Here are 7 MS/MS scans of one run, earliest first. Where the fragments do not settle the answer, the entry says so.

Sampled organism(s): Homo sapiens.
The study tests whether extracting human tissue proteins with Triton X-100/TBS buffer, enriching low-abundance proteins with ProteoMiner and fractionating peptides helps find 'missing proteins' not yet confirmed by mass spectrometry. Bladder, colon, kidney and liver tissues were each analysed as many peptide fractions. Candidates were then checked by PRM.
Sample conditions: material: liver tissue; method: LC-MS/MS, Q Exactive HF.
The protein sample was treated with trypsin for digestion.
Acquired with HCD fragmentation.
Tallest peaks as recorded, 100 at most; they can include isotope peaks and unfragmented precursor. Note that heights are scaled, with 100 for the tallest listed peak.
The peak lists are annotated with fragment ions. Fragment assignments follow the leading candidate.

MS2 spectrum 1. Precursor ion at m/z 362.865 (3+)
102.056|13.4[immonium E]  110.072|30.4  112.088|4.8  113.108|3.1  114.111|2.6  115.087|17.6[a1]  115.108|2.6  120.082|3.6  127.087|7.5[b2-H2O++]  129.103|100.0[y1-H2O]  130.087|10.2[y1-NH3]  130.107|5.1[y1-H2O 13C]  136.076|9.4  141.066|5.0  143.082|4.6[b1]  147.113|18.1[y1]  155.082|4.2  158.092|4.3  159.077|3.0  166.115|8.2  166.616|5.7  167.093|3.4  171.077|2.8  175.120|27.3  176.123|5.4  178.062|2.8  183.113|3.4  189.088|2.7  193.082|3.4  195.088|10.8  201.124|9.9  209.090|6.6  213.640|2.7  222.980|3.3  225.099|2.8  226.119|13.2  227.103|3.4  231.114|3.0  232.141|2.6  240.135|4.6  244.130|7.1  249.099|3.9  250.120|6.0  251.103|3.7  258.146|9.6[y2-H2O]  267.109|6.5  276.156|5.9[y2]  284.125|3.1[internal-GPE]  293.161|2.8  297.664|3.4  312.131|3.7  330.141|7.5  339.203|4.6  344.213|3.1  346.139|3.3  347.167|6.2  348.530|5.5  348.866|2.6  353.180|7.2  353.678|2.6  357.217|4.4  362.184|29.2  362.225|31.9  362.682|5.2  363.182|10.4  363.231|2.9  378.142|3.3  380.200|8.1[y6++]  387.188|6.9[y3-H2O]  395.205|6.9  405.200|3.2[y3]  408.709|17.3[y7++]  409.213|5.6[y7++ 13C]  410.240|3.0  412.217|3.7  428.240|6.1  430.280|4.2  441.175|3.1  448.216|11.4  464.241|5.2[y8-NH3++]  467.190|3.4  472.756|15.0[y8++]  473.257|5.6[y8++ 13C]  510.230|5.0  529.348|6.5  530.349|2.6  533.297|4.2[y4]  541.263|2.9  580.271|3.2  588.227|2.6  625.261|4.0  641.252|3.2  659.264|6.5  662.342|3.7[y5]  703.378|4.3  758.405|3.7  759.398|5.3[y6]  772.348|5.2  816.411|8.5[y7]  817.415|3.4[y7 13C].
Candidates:
1. [Carbamyl]-VKGPEKEEK	almost certain, 99%
Modifications: carbamylation on the N-terminus | Chemical formula: C46H79N13O17 | Calculated monoisotopic mass: 1085.5717 Da

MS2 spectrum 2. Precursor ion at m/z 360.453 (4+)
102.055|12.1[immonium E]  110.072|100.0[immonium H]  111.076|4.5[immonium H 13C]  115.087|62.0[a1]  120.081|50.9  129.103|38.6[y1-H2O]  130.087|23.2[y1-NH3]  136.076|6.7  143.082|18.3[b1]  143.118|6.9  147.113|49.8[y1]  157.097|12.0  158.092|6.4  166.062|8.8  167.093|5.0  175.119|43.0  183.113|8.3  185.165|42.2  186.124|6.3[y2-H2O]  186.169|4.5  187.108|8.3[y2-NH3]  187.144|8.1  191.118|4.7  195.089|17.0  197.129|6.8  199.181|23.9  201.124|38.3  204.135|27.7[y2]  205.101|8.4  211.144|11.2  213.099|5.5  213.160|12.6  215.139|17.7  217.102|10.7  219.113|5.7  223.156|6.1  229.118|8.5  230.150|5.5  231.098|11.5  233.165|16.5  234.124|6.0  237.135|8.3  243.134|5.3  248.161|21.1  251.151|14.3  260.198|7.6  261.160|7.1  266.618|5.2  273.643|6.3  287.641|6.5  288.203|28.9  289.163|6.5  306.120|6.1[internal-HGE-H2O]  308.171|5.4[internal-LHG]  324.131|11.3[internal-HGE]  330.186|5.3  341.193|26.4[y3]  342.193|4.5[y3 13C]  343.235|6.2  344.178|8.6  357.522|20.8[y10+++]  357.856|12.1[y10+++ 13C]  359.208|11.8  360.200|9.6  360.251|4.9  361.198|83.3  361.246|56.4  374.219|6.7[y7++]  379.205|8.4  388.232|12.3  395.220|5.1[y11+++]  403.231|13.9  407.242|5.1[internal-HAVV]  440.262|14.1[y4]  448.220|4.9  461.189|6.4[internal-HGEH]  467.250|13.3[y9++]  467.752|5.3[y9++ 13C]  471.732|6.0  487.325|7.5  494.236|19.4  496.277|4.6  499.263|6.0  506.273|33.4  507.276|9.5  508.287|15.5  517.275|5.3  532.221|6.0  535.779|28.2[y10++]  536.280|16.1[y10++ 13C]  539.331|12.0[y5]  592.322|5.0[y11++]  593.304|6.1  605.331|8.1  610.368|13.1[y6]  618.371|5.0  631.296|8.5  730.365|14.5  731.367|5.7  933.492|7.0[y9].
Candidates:
1. [Carbamyl]-VILHGEHAVVHGK	almost certain, 99%
Modifications: carbamylation on the N-terminus | Chemical formula: C64H103N21O17 | Calculated monoisotopic mass: 1437.7841 Da

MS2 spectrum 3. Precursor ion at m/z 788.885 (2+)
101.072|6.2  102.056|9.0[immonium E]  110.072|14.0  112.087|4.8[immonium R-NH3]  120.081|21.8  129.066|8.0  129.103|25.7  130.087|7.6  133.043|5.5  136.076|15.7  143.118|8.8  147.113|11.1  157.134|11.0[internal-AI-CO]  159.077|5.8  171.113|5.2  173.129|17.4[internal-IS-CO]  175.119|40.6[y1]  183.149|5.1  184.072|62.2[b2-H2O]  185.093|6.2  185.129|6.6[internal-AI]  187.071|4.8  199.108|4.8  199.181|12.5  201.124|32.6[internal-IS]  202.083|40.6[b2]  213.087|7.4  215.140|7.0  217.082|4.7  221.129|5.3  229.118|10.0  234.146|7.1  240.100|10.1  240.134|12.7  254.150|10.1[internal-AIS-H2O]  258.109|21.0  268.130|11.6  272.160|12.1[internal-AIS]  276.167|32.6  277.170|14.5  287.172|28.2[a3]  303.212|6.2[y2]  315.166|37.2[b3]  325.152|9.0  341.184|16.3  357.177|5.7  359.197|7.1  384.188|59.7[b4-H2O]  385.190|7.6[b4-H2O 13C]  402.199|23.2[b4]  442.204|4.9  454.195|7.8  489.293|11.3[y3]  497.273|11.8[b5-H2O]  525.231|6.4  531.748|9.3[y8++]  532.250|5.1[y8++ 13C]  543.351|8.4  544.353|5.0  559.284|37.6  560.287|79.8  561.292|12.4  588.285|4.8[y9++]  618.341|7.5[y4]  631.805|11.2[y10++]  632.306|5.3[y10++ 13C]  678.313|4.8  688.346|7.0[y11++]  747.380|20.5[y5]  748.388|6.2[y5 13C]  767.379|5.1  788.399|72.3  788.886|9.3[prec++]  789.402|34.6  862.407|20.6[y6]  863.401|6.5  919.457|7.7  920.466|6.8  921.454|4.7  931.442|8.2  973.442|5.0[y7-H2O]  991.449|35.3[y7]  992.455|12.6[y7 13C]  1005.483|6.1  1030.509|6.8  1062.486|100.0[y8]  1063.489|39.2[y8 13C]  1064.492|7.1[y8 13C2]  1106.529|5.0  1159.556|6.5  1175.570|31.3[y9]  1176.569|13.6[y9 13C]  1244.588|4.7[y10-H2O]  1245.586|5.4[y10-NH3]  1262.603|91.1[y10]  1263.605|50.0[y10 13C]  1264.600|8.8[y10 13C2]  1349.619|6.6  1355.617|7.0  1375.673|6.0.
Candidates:
1. [Carbamyl]-SAISIAEDEEWKR	about even, 50%
2. [Carbamyl]-SAISLAEDEEWKR	about even, 50%

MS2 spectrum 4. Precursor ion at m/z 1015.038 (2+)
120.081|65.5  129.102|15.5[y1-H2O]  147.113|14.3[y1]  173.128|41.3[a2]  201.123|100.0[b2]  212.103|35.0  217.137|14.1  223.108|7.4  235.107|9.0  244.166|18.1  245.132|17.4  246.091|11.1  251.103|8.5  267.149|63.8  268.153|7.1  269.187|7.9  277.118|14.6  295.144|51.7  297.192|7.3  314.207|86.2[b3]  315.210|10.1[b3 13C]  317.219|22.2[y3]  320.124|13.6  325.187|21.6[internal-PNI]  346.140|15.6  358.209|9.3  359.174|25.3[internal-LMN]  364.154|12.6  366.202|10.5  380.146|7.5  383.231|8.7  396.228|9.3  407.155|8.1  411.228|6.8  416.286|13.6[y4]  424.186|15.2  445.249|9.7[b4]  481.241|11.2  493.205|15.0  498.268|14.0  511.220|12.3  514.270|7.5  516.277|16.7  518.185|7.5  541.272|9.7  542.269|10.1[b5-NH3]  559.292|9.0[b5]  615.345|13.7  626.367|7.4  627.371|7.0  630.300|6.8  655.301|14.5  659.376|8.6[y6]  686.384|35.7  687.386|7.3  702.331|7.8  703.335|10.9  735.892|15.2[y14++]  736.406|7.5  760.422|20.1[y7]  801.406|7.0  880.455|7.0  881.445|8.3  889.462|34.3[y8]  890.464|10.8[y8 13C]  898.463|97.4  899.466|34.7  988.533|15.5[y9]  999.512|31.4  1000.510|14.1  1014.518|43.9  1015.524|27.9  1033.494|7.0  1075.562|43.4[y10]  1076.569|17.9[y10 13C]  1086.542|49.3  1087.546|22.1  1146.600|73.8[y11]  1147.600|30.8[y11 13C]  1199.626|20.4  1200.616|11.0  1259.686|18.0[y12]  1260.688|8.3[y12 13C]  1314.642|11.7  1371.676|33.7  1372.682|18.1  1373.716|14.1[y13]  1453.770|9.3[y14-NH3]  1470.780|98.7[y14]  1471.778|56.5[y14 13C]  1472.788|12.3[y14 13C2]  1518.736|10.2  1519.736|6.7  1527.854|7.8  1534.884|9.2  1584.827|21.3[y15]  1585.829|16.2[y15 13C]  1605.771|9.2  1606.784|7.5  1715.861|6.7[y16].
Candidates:
1. TVLMNPNIASVQ[Deamidated]TNEVGLK	almost certain, 99%
Modifications: deamidation on Q12 | Chemical formula: C87H149N23O30S | Calculated monoisotopic mass: 2028.0561 Da

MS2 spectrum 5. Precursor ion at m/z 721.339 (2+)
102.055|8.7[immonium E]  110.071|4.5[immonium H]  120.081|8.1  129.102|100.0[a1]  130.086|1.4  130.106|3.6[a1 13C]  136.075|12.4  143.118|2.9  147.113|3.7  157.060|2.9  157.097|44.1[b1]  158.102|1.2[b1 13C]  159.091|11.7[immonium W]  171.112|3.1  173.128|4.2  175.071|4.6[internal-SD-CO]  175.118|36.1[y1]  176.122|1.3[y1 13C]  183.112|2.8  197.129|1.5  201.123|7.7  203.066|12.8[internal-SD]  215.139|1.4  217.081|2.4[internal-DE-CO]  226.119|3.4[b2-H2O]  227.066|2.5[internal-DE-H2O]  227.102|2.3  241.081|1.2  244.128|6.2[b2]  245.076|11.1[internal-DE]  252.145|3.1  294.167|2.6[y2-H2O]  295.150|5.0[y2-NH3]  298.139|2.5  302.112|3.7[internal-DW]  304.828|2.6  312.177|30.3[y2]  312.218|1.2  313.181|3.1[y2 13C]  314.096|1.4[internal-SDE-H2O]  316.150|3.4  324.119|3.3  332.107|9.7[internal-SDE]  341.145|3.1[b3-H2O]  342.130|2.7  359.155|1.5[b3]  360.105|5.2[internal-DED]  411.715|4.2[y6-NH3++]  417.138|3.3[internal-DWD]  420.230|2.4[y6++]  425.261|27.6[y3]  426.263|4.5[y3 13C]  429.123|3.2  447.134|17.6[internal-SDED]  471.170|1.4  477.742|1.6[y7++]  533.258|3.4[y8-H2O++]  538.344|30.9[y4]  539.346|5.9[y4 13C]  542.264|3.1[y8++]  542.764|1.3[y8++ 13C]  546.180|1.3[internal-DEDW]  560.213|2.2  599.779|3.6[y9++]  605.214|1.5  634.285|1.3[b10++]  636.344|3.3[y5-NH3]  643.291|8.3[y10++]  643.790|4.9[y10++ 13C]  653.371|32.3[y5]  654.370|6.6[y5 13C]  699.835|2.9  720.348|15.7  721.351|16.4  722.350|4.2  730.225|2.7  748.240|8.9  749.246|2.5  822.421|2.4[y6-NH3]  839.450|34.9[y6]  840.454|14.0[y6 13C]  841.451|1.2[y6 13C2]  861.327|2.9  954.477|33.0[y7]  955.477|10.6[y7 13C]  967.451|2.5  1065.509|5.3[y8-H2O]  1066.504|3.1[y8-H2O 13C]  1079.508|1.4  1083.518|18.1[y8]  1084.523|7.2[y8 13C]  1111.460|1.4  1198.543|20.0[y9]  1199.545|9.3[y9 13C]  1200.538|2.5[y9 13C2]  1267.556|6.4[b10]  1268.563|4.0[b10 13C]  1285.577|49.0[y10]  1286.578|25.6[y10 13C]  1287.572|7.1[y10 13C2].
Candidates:
1. [Carbamyl]-ISDEDWDIIHR	almost certain, 99%
Modifications: carbamylation on the N-terminus | Chemical formula: C62H92N18O22 | Calculated monoisotopic mass: 1440.6634 Da

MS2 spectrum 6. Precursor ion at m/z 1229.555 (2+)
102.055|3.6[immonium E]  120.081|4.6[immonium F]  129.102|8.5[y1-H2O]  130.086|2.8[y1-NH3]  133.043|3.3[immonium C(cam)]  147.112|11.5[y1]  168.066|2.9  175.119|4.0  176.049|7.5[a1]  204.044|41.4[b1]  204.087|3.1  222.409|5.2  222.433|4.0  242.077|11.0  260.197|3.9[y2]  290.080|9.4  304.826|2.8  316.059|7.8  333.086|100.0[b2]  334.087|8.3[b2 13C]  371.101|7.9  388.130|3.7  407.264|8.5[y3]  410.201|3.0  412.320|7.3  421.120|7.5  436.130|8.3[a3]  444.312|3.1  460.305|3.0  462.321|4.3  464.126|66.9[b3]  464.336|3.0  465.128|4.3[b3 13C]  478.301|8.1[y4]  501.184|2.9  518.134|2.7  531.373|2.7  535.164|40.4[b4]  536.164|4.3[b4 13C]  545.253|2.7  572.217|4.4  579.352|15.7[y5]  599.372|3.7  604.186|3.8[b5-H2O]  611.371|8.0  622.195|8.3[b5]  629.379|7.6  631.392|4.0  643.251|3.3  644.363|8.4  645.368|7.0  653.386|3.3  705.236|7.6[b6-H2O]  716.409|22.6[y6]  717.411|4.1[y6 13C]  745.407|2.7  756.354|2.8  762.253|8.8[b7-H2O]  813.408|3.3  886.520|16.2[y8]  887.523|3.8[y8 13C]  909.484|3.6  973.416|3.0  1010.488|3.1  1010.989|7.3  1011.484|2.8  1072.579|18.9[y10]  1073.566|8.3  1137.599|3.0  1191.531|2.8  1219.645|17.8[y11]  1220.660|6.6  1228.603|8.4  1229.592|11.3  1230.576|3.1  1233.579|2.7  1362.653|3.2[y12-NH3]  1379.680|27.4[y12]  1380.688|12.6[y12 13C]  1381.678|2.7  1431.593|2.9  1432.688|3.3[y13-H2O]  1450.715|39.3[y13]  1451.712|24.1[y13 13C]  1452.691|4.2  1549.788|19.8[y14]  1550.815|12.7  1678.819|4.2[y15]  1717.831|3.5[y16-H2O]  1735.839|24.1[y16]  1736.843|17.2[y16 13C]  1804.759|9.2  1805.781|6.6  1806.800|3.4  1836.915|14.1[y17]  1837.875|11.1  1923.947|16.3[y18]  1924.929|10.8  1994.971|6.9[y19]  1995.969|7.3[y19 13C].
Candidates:
1. [Carbamyl]-C[Carbamidomethyl]EMASTGEVAC[Carbamidomethyl]FGEGIHTAFLK	highly likely, 90%
Modifications: carbamylation on the N-terminus, carbamidomethylation on C1 and carbamidomethylation on C11 | Chemical formula: C104H160N28O35S3 | Calculated monoisotopic mass: 2457.0763 Da

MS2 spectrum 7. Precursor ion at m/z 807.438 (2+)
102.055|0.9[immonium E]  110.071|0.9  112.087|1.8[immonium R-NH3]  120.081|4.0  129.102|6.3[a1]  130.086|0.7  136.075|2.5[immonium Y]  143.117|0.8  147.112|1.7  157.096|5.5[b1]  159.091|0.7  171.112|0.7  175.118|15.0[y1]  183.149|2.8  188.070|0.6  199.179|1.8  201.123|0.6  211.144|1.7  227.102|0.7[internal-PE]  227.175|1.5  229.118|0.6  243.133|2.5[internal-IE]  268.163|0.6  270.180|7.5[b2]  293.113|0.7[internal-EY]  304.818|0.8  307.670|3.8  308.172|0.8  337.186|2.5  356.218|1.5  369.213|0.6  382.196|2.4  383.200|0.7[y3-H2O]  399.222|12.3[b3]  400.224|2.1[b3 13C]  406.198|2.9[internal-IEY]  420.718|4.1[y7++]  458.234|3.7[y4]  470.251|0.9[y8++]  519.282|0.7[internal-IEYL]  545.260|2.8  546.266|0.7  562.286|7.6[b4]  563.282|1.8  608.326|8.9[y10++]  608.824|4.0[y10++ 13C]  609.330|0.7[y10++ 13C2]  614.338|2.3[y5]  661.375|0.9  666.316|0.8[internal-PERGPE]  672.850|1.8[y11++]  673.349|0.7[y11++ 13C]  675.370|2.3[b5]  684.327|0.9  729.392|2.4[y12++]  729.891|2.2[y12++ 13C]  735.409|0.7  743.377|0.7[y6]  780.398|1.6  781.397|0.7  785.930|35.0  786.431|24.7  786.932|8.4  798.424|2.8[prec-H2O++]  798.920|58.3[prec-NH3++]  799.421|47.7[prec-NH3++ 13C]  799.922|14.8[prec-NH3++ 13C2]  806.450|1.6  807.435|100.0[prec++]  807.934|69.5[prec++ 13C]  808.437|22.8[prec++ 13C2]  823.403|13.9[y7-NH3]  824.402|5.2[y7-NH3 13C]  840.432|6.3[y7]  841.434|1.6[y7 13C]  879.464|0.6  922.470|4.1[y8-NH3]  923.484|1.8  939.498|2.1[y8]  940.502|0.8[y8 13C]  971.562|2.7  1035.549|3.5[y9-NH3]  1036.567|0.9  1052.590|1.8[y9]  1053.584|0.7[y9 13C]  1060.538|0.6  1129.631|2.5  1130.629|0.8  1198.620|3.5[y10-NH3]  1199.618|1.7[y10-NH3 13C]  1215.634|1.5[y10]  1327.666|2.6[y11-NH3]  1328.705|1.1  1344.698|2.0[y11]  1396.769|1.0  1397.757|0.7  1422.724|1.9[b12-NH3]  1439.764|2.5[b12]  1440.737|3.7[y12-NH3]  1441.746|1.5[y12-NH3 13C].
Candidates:
1. [Carbamyl]-IIEYLVPERGPER	almost certain, 99%
Modifications: carbamylation on the N-terminus | Chemical formula: C72H116N20O22 | Calculated monoisotopic mass: 1612.8573 Da